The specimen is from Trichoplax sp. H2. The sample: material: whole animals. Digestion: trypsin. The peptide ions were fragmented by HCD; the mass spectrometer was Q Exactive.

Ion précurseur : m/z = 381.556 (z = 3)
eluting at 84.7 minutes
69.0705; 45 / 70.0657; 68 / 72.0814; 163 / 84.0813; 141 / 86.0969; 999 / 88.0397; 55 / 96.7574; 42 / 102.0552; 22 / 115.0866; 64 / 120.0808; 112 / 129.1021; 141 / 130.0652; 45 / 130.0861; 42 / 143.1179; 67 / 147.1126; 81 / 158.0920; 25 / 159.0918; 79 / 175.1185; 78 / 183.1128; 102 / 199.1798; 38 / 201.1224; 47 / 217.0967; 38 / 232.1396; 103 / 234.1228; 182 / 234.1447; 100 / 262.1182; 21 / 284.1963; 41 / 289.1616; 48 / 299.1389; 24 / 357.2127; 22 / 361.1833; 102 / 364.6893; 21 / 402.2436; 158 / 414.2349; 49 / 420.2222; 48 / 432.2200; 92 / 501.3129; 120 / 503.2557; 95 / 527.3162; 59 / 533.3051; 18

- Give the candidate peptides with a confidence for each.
  AVKDIIAAEGR
Probability correct: 99%

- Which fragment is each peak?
  V immonium at 72.08, K-NH3 immonium at 84.08, L/I immonium at 86.10, D immonium at 88.04, E immonium at 102.06, a2 at 143.12, y1-NH3 at 158.09, y1 at 175.12, y2 at 232.14, internal-KDI at 357.21, y3 at 361.18, b4 at 414.23, y4 at 432.22, y5 at 503.26, b5 at 527.32

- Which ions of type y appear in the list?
  y1, y2, y3, y4 and y5.

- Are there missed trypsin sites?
  1, C-terminal to K3.